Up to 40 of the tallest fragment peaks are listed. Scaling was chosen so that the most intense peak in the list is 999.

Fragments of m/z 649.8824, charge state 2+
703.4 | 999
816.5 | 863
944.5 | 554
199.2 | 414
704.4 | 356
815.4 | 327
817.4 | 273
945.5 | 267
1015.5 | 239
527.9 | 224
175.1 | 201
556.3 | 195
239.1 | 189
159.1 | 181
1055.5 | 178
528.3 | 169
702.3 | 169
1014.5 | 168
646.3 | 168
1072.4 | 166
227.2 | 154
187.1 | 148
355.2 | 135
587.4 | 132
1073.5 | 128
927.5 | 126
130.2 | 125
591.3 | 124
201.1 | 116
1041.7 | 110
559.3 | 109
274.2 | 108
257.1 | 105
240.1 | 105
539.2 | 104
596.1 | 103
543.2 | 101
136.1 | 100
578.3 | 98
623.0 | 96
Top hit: LLQQLGSWVVR
Match confidence: 99%
PTMs: none; Chemical formula: C60H99N17O15; Calculated monoisotopic mass: 1297.7507 Da; Precursor error: -0.3 ppm; Explained intensity: 65%; Backbone bonds with an ion: 8 of 10; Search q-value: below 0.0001; Precursor neutral mass: 1297.750 Da; Stretches of unproven order: W8-V9
Peaks accounted for:
y1 +R	175.1
y2 +V	274.2
y4 +WV	559.3
y5 +S	646.3
y6 +G	703.4
y7 +L	816.5
y8 +Q	944.5
y9 +Q	1072.4
b2 +LL	227.2
b3 +Q	355.2
y2-17	257.1
y8-17	927.5
y9-17	1055.5
b5-18	578.3
a2	199.2
immonium W	159.1
y6 13C	704.4
y7 13C	817.4
y8 13C	945.5
y9 13C	1073.5

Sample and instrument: Species of origin: Trichodesmium erythraeum IMS101. Digested with trypsin. Acquired on Orbitrap Fusion. Fragment masses are of low resolution, good to about 0.5 m/z.